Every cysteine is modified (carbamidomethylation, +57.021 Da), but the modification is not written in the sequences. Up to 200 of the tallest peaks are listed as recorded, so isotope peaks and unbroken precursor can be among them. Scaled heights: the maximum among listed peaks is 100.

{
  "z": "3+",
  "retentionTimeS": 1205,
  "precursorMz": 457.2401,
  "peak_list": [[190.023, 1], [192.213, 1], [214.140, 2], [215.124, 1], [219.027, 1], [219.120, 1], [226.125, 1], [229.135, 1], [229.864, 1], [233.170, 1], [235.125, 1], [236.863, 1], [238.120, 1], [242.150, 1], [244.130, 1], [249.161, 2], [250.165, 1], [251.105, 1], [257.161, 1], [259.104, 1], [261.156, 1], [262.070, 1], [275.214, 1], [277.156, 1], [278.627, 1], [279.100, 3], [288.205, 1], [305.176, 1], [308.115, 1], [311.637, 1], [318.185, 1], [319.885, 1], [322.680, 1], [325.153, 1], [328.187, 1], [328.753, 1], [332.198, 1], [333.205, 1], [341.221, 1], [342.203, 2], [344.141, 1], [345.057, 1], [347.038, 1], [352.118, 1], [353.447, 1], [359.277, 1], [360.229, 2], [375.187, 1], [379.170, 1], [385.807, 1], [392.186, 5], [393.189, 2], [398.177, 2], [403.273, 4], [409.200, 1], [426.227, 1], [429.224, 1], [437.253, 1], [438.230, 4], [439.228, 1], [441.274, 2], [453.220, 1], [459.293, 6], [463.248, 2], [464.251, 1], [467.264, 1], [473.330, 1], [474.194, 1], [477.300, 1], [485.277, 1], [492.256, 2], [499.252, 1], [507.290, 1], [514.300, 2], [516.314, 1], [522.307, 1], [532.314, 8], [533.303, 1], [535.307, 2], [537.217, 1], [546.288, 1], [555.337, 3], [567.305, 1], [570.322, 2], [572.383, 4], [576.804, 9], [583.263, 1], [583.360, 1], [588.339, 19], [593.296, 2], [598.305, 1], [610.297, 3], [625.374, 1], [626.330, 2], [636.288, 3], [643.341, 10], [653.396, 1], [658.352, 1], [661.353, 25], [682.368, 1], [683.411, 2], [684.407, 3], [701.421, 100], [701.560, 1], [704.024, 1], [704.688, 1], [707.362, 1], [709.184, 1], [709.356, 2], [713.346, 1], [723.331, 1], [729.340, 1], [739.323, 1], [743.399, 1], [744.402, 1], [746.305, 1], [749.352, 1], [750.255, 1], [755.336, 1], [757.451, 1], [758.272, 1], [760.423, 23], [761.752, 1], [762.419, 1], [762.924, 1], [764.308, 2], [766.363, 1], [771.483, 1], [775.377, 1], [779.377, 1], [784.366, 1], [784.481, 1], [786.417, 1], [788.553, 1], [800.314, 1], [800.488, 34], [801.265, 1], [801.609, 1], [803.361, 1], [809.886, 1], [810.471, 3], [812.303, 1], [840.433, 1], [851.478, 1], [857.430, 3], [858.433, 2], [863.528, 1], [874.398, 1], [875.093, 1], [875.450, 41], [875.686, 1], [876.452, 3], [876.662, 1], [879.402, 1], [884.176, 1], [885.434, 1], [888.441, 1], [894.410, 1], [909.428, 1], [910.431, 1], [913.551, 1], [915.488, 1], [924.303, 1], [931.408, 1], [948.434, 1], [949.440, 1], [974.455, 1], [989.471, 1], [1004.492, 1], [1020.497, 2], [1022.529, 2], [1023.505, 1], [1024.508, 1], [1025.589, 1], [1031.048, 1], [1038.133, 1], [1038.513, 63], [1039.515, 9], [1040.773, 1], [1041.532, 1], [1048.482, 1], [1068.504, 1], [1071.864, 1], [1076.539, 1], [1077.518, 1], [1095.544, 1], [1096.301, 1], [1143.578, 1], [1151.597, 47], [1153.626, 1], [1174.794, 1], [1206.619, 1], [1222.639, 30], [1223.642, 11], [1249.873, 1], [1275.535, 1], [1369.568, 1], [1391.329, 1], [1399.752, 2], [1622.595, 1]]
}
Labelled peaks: 275.21 (y2), 403.27 (y3), 532.31 (y4), 661.35 (y5), 760.42 (y6), 875.45 (y7), 438.23 (y7++), 1038.51 (y8), 1151.60 (y9), 1222.64 (y10), 332.20 (b3), 610.30 (b5), 709.36 (b6), 514.30 (y4-H2O), 643.34 (y5-H2O), 743.40 (y6-NH3), 857.43 (y7-H2O), 429.22 (y7-H2O++), 1020.50 (y8-H2O), 567.31 (y9-H2O++), 949.44 (b8-H2O), 249.16 (internal-LY-CO), 251.11 (internal-YD-CO), 257.16 (internal-QK), 277.16 (internal-LY), 279.10 (internal-YD), 392.19 (internal-LYD), 250.17 (internal-LY-CO iso1), 333.21 (b3 iso1), 393.19 (internal-LYD iso1), 744.40 (y6-NH3 iso1), 858.43 (y7-H2O iso1), 876.45 (y7 iso1), 1039.52 (y8 iso1), 1223.64 (y10 iso1)
Best hit: FALYDVEEQKK
Assignment confidence: 0.99
Mass error: +4.3 ppm; Intensity explained: 52%; Bonds covered: 9 of 10; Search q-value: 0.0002

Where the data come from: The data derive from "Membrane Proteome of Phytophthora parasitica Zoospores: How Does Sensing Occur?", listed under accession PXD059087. The biological material was derived from Phytophthora nicotianae. The sample: material: zoospore flagella membrane fraction; time: zoospore stage; medium: V8 liquid medium, then 2% water agar for 7 days, zoospores released in water; extract: membrane-enriched (Mem-PER), SDS-PAGE gel band in-gel tryptic digest. Proteolysis was carried out with trypsin. Which instrument? timsTOF Pro.